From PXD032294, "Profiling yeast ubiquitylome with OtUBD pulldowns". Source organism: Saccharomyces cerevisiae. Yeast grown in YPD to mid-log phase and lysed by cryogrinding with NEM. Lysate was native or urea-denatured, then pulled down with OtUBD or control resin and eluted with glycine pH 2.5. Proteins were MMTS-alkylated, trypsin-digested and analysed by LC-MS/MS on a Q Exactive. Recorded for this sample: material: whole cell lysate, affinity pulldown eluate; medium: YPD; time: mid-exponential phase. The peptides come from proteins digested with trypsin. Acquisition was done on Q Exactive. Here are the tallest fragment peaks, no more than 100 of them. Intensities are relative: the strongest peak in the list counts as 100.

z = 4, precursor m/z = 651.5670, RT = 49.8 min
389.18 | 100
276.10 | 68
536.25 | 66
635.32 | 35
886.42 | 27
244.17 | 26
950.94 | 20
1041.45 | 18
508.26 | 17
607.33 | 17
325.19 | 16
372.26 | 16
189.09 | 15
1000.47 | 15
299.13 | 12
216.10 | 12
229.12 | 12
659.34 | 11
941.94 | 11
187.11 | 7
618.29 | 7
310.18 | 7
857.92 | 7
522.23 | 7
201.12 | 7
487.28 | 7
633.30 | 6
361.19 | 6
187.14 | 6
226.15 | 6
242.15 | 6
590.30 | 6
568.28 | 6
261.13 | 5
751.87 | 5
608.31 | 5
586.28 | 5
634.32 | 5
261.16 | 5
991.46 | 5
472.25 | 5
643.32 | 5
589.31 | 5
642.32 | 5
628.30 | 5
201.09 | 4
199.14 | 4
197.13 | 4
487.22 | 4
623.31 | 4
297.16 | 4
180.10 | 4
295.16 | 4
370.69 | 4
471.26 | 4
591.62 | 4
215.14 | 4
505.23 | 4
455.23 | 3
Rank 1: TSTNTVVEGPDSDERKDIGDDKPK, strong, 90%
Mods: none
Formula: C106H175N31O45
Calculated mass: 2602.2358 Da
Precursor mass error: +1.2 ppm
Bond coverage: 11 of 23
Protein: Mitochondrial inner membrane i-AAA protease supercomplex subunit YME1 (YME1, P32795)
Protein positions: 717-740
Order not shown by the fragments: T1-S2, T3-T5, P10-D11, S12-I18, G19-D20, P23-K24
Peak labels:
- y2, 244.17
- y3, 372.26
- y4, 487.28
- y6, 659.34
- y13(2+), 751.87
- y15(2+), 857.92
- y16(2+), 886.42
- y17(2+), 950.94
- y18(2+), 1000.47
- b2, 189.09
- b5, 505.23
- y2-H2O, 226.15
- y17-H2O(2+), 941.94
- b5-H2O, 487.22
- b6-H2O, 586.28